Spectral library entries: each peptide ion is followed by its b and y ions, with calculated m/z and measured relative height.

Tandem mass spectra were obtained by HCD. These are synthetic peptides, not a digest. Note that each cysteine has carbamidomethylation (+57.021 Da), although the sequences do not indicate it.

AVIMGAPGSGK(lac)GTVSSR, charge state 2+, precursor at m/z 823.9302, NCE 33
171.1128	124	b2
175.1190	25	y1
262.1510	13	y2
284.1969	143	b3
349.1830	45	y3
415.2374	9	b4
448.2514	17	y4
472.2588	35	b5
543.2960	26	b6
549.2991	12	y5
552.7858	327	y11++
588.3044	30	y12++
606.3206	69	y6
682.3354	6	y14++
806.4366	22	y7
863.4581	61	y8
950.4902	48	y9
1007.5116	82	y10
1104.5643	999	y11
1175.6014	80	y12
1232.6229	297	y13
1363.6635	131	y14
1476.7476	21	y15

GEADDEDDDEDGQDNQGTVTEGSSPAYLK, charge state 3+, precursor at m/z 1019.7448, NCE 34
147.1128	360	y1
187.0713	598	b2
591.3501	912	y5
822.4356	793	y8
1052.5259	999	y10

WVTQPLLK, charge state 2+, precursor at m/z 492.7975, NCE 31
147.1128	347	y1
260.1969	167	y2
286.1550	175	b2
373.2809	18	y3
387.2027	45	b3
470.3337	864	y4
515.2612	15	b4
598.3923	55	y5
699.4399	999	y6
798.5084	573	y7
838.4822	30	b7